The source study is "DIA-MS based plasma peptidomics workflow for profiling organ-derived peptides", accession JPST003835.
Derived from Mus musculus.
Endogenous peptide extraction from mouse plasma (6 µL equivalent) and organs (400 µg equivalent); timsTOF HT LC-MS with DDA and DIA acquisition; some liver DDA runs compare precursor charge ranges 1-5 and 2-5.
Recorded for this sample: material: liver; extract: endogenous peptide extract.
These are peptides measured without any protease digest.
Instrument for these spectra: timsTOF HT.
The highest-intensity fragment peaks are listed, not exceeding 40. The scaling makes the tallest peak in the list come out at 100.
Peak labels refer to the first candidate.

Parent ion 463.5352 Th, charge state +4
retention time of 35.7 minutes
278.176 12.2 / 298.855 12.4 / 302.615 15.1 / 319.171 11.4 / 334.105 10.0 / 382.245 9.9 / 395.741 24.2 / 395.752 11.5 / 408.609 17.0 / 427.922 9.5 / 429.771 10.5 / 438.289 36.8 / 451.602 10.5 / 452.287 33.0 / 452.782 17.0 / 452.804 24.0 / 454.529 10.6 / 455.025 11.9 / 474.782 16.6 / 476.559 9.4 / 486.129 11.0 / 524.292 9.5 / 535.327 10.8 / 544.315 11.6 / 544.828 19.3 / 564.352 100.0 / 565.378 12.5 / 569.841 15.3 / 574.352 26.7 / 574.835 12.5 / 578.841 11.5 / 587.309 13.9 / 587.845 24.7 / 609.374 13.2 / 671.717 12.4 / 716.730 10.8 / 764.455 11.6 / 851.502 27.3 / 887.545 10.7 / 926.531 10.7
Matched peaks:
y4	564.352
y7	851.502
y8++	474.782
b6++	395.741
b7++	452.287
b10++	587.845
b9-H2O++	535.327
b10-H2O++	578.841
Possible identities:
* QRLRVHLPSSIYRLL: very likely, 90%
Formula: C84H143N27O20; Error: +6.2 ppm; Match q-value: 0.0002; Source protein: Putative helicase MOV-10 (Mov10, P23249); Position in protein: 566-580; Species: Mus musculus; Neutral mass: 1850.112 Da